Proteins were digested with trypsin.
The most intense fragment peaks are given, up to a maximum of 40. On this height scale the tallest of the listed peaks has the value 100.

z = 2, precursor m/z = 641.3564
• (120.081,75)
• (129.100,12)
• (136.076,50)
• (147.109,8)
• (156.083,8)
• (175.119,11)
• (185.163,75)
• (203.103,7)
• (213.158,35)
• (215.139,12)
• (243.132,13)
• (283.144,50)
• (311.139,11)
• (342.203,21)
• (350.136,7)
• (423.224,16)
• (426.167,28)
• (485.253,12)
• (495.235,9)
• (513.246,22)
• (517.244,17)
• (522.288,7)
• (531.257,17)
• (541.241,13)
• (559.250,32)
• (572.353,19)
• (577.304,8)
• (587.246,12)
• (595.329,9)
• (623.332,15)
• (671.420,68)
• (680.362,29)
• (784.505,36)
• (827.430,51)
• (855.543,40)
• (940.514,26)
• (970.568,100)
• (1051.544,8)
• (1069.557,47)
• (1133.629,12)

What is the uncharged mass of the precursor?
(m/z − 1.00728) × 2 = 1280.698 Da.

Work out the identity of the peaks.
ion	m/z
y3 +FEK	423.22
y4 +V	522.29
y6 +GT	680.36
y7 +F	827.43
y8 +I	940.51
y9 +E	1069.56
b2 +VI	213.16
b3 +E	342.20
y9-H2O	1051.54
a2	185.16
imm. F	120.08

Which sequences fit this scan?
VIEIFGTVFEK
Assignment confidence: 99%
Looks chimeric with: FYDAIVNALVR (2+, m/z 640.85): y1 175.12, b2 311.14, b3 426.17, y5 572.35, y6 671.42, y7 784.51, y8 855.54, y9 970.57, y10 1133.63